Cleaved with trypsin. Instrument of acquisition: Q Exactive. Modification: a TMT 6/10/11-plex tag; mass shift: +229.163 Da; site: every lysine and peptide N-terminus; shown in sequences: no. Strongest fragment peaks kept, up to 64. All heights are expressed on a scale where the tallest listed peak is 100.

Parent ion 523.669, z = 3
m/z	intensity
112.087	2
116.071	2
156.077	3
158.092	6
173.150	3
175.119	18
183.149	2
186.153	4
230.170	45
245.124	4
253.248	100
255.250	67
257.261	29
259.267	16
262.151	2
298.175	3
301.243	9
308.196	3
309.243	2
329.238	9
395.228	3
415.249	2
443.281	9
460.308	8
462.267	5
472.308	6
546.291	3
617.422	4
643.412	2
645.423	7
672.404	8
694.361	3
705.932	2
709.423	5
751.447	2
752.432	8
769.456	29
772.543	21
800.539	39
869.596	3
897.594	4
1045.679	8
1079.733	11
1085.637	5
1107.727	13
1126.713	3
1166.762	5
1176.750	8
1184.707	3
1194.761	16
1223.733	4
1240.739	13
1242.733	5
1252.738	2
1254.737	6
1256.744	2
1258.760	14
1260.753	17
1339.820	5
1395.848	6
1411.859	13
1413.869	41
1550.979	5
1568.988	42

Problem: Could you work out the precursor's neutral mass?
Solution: A neutral mass of 1567.985 Da follows from (m/z − 1.00728) × 3.

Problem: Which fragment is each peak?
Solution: 175.12 -> y1 +R, 262.15 -> y2 +S, 462.27 -> y4 +SL, 672.40 -> y6 +PL, 769.46 -> y7 +P, 1126.71 -> y8 +K, 329.24 -> b1 +V, 443.28 -> b2 +N, 800.54 -> b3 +K, 897.59 -> b4 +P, 1107.73 -> b6 +PL, 1194.76 -> b7 +S, 158.09 -> y1-NH3, 245.12 -> y2-NH3, 751.45 -> y7-H2O, 752.43 -> y7-NH3, 1223.73 -> y9-NH3, 1176.75 -> b7-H2O, 645.42 -> b8-H2O++, 301.24 -> a1, 772.54 -> a3, 869.60 -> a4, 1079.73 -> a6, 1166.76 -> a7, 1568.99 -> parent, 298.18 -> int. PLS, 308.20 -> int. PPL, 395.23 -> int. PPLS, 112.09 -> imm. R-NH3, 230.17 -> whole tag

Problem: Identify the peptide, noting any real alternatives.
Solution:
  VNKPPLSLSR	very high

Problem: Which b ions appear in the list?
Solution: b1, b2, b3, b4, b6 and b7.

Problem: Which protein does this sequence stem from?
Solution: 60S ribosomal protein L18 (KIW84_064091, A0A9D5AAL6, Pisum sativum), residues 82 to 91.